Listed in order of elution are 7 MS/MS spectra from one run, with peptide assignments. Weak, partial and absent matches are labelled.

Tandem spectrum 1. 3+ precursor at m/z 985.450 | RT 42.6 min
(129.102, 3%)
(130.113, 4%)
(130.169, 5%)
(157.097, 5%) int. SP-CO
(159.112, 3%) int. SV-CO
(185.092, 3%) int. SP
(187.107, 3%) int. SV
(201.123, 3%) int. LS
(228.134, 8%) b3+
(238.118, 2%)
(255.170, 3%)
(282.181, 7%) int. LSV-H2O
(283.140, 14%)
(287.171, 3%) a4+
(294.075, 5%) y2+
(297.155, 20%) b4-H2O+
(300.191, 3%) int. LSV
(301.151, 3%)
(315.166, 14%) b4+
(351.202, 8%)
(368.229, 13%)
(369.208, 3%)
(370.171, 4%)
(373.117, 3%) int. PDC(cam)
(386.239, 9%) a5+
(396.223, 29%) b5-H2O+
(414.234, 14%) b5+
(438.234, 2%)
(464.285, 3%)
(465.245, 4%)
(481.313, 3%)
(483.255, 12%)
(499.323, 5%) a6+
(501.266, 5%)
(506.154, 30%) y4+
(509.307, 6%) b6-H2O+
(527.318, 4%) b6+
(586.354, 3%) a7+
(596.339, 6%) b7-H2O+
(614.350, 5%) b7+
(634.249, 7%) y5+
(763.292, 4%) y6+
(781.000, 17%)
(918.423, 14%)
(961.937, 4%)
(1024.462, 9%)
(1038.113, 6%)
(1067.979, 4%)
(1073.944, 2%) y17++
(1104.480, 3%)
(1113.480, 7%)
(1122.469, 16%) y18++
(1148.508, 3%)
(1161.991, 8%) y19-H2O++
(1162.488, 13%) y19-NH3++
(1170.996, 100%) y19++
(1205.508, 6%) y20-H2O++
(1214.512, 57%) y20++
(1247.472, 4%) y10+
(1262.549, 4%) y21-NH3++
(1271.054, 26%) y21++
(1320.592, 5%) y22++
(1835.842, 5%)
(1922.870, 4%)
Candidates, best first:
#1 GGLSVISPPTEEQQQRPEEEEKPDC(cam)D | 0.90

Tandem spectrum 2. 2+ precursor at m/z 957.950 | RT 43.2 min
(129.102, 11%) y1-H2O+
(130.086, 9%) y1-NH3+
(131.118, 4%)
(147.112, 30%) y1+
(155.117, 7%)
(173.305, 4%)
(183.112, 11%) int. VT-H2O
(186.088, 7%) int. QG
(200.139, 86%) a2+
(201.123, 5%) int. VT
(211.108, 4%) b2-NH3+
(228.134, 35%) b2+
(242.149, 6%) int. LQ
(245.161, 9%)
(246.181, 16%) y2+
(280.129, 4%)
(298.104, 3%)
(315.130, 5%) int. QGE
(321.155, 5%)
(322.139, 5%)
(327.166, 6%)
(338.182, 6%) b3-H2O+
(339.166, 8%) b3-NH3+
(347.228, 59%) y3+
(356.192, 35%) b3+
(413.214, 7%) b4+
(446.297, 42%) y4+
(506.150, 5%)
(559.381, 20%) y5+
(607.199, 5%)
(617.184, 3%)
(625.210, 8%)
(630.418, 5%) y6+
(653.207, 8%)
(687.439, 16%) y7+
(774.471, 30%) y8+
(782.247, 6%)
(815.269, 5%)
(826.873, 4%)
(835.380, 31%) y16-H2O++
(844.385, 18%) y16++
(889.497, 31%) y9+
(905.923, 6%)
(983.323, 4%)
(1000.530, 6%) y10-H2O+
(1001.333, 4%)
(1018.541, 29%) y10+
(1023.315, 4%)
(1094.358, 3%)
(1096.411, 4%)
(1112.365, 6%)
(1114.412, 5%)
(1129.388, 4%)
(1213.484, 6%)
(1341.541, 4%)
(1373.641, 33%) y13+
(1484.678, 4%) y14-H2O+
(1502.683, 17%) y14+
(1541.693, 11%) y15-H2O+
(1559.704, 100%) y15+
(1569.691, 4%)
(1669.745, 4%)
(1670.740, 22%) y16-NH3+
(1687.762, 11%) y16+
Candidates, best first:
#1 NLQGEN(-nh3)EEEDSGAIVTVK | 0.70

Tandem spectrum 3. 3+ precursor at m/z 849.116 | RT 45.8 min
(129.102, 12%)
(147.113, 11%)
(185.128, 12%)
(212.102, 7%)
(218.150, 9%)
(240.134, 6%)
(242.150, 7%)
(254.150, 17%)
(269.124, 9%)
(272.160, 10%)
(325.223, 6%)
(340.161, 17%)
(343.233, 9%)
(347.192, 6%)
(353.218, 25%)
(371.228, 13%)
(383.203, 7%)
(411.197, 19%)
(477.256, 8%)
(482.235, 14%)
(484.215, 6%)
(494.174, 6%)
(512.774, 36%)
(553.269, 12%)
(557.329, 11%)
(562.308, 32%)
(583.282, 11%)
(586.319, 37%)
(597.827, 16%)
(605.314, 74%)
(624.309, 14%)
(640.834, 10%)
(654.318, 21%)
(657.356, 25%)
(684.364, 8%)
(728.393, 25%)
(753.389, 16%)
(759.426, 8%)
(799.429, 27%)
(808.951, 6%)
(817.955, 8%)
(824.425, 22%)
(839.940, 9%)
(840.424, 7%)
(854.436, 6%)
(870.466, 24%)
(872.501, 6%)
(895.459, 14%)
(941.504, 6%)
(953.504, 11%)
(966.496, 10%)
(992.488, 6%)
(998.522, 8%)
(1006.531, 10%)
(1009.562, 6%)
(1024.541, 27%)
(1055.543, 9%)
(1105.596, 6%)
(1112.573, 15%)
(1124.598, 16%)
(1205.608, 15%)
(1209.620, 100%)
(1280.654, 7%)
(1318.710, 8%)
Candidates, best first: no peptide assigned

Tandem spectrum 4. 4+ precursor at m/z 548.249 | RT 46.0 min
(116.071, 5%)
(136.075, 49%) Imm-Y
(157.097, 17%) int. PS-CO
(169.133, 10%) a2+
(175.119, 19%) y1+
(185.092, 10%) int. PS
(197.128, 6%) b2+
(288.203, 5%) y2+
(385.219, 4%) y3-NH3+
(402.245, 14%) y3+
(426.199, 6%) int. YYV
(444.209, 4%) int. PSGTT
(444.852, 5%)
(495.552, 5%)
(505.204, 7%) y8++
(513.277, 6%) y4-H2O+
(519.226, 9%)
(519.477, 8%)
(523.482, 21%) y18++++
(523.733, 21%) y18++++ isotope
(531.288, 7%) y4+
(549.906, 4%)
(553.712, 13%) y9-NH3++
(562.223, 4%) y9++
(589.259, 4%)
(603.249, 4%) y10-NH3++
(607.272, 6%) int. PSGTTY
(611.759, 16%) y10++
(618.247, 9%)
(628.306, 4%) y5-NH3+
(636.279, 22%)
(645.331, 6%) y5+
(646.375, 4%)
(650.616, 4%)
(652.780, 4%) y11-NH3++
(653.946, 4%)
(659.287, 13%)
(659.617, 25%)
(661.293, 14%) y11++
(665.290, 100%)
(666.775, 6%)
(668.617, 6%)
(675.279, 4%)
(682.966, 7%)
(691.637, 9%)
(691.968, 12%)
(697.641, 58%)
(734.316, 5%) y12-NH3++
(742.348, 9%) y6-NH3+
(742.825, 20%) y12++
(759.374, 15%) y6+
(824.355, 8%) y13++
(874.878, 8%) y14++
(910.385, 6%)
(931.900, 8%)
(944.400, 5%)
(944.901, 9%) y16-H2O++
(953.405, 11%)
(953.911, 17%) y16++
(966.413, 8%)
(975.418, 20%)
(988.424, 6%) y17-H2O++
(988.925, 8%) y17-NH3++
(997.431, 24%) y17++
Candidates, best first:
#1 VPSGTTYYVVNPDNNENLR plus a calcium ion in place of two protons (+37.947 Da), site not determined | 0.90

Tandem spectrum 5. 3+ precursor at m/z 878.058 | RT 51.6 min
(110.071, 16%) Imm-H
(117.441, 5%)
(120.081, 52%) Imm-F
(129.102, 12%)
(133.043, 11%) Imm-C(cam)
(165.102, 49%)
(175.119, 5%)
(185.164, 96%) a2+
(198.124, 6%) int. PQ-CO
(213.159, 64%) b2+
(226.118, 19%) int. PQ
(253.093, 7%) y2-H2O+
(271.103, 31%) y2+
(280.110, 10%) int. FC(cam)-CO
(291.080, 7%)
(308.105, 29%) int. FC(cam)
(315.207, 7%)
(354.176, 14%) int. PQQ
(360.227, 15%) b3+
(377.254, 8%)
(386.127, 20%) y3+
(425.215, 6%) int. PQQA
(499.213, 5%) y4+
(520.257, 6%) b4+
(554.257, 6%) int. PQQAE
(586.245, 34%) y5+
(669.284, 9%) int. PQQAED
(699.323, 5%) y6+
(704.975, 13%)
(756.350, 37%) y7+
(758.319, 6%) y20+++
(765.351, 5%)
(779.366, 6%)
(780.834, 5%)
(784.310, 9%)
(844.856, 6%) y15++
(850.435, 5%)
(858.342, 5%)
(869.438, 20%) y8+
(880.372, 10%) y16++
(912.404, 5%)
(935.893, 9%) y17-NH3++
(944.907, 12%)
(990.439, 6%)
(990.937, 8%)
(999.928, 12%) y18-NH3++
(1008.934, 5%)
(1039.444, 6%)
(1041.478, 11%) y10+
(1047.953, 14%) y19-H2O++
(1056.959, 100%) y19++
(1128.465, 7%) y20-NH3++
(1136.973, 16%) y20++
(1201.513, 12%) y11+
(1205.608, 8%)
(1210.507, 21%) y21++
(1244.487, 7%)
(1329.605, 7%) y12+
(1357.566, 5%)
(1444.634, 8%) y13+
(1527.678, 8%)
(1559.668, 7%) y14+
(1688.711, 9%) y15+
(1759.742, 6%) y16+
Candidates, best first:
#1 LVFC(cam)PQQAEDDKC(cam)GDIGISIDHD | 0.99

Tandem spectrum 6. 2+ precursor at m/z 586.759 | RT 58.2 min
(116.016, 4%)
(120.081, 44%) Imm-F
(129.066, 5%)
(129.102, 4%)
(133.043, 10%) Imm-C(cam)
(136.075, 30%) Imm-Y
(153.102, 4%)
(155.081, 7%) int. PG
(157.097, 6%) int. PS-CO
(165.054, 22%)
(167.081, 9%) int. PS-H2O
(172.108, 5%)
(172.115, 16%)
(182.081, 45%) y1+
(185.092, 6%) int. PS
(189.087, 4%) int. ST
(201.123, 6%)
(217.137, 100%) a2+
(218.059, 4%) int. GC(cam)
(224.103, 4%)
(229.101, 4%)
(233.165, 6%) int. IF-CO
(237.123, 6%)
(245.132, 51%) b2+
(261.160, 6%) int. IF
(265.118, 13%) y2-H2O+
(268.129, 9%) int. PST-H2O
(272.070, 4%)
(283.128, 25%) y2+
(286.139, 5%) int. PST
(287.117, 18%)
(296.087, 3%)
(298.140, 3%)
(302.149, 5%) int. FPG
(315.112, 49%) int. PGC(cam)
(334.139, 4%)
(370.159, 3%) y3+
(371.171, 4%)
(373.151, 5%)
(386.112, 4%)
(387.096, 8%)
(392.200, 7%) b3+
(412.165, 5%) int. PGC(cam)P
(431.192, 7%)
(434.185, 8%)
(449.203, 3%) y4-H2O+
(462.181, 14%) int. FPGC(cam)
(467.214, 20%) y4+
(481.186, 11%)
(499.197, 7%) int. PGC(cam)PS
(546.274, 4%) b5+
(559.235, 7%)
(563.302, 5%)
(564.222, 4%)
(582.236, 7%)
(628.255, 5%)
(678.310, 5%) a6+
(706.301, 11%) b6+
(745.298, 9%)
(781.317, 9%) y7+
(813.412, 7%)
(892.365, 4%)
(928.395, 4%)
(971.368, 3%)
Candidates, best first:
#1 MIFPGC(cam)PSTY | 0.99

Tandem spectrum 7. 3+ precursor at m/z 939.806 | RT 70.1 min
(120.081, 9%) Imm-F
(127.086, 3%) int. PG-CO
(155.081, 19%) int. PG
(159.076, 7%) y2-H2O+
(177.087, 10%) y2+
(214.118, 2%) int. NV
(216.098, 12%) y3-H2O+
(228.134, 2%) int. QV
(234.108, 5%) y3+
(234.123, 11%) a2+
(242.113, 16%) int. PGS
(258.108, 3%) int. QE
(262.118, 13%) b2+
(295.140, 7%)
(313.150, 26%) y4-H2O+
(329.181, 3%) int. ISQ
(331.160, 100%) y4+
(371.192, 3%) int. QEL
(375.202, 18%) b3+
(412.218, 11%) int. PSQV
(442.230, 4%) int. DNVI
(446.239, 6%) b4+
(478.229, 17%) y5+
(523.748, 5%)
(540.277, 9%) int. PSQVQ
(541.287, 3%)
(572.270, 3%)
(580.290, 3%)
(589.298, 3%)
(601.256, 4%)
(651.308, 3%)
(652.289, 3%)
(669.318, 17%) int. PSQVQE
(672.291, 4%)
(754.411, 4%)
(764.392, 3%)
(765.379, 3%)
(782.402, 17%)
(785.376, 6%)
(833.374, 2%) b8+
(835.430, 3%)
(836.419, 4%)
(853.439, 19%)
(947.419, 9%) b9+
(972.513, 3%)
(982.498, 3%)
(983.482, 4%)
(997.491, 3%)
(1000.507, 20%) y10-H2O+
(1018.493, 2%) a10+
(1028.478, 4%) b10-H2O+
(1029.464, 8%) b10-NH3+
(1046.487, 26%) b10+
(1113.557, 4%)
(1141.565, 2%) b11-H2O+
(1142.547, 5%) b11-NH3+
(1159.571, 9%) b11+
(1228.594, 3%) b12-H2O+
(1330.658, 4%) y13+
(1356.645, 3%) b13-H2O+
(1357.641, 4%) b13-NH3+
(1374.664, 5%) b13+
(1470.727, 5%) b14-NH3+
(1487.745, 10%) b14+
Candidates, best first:
#1 NFLAGSQDNVISQIPSQVQELAFPGSA | 0.99

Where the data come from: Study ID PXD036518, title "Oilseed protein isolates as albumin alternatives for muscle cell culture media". The sample: organism: Glycine max; material: soybean protein isolate; extract: alkaline extraction, acid precipitation, soluble at pH 7.2, ultrafiltration 3 kDa. Digestion was done with trypsin. These are HCD spectra acquired on Orbitrap Exploris 480.